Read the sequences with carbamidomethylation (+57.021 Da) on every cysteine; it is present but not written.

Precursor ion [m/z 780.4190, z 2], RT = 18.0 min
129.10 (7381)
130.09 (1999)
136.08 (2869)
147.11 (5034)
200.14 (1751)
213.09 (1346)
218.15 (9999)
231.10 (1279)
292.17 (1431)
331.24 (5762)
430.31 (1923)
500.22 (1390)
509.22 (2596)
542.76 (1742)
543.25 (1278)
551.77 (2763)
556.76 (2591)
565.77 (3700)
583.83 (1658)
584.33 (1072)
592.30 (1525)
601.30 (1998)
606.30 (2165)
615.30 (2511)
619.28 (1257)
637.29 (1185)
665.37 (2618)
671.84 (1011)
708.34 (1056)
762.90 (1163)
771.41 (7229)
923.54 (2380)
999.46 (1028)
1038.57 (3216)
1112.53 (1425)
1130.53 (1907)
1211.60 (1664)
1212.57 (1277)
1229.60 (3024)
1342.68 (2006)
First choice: ETYKDHENIVIAK
Conf.: 99%
Formula: C69H110N18O23; Calculated monoisotopic mass: 1558.7991 Da; Precursor error: +15.6 ppm; Matched intensity: 85%; Bond coverage: 9 of 12; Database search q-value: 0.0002
Ion assignments: 147.11 y1, 218.15 y2, 331.24 y3, 430.31 y4, 923.54 y8, 1038.57 y9, 583.83 y10^2, 665.37 y11^2, 231.10 b2, 637.29 b5, 509.22 b8^2, 1130.53 b9, 565.77 b9^2, 1229.60 b10, 615.30 b10^2, 1342.68 b11, 671.84 b11^2, 129.10 y1-H2O, 130.09 y1-NH3, 200.14 y2-H2O, 213.09 b2-H2O, 619.28 b5-H2O, 500.22 b8-H2O^2, 556.76 b9-H2O^2, 1211.60 b10-H2O, 1212.57 b10-NH3, 606.30 b10-H2O^2, 771.41 prec-H2O^2, 292.17 int(YK), 136.08 immonium Y

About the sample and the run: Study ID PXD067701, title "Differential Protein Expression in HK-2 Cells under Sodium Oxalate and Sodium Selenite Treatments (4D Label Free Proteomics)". The sample originates from Homo sapiens. Conditions of this sample: strain: HK-2; material: cells. The protease here was trypsin. Spectra were recorded on Q Exactive using HCD fragmentation.